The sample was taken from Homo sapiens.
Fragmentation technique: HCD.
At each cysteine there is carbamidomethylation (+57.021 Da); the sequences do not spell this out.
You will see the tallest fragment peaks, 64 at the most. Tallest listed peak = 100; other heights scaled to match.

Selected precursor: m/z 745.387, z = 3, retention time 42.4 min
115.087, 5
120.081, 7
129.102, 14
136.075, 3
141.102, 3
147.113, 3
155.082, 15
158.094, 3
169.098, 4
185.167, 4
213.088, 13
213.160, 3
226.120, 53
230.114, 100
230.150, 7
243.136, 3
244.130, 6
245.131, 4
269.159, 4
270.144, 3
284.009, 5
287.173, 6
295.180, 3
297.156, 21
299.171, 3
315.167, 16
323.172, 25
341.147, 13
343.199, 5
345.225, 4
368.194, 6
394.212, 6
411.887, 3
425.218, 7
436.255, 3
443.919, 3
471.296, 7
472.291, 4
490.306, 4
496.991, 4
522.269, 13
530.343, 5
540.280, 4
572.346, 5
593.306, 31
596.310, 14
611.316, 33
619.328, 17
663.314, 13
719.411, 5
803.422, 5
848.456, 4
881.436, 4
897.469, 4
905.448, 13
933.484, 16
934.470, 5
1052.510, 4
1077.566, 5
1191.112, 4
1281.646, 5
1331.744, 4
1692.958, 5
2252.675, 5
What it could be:
* ATAAPAGAPPQPQDLEFTKLPN (secure)
Backbone bonds with an ion: 11 of 21
Taxon: Homo sapiens
Stretches of unproven order: A1-A3, P5-G7, P9-Q11, P12-L15, P21-N22
What each peak is: 230.114 y2 | 226.120 b3-H2O | 611.316 b8 | 593.306 b8-H2O | 323.172 PPQ internal | 297.156 b4-H2O | 933.484 b11 | 315.167 b4 | 155.082 b2-H2O | 663.314 PPQPQD internal | 213.088 y2-NH3 | 522.269 b7-H2O | 341.147 PQD internal | 120.081 F immonium | 471.296 y4 | 230.150 TK internal | 244.130 b3 | 394.212 b5-H2O | 287.173 a4 | 572.346 y5 | 719.411 y6 | 343.199 y3 | 803.422 y14-H2O++ | 490.306 FTKL internal | 169.098 AP internal | 848.456 y7 | 540.280 b7 | 243.136 LE internal | 141.102 AP-CO internal